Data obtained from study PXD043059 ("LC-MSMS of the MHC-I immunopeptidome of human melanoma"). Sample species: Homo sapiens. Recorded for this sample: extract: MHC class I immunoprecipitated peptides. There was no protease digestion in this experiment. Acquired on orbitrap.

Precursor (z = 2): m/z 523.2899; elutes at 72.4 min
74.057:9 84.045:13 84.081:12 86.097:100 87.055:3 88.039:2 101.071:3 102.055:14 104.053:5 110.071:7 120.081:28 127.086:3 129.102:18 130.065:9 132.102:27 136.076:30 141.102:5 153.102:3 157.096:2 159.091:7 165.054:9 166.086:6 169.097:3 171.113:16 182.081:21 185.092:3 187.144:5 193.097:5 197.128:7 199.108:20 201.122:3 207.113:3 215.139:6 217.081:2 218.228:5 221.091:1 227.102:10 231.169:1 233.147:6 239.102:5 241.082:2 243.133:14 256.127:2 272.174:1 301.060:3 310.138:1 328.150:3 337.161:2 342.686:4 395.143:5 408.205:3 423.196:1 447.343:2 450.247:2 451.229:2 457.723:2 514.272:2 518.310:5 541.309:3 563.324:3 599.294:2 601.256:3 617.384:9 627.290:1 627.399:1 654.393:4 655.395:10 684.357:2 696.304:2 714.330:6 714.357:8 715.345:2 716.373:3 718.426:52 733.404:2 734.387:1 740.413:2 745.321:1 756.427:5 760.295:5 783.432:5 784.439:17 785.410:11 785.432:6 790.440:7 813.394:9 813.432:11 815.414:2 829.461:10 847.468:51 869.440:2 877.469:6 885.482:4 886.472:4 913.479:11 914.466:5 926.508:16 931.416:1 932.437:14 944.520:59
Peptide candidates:
  TPETVRMVL (99%)
PTMs: none | Matched intensity: 51% | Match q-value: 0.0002 | Neutral mass: 1044.565 Da
Matched peaks: Imm-L/I at 86.097 | y8 at 944.520 | y6 at 718.426 | y7 at 847.468 | y1 at 132.102 | b2 at 199.108 | a2 at 171.113 | y8-18 at 926.508 | Imm-E at 102.055 | Imm-E-18 at 84.045 | y7-18 at 829.461 | internal-PE at 227.102 | y5 at 617.384 | internal-PETVRM at 714.357 | b8 at 914.466 | Imm-M at 104.053 | y4 at 518.310 | b6^2 at 342.686 | b3 at 328.150 | b7^2 at 408.205 | internal-TV at 201.122 | b7 at 815.414 | b6 at 684.357 | y2 at 231.169 | b3-18 at 310.138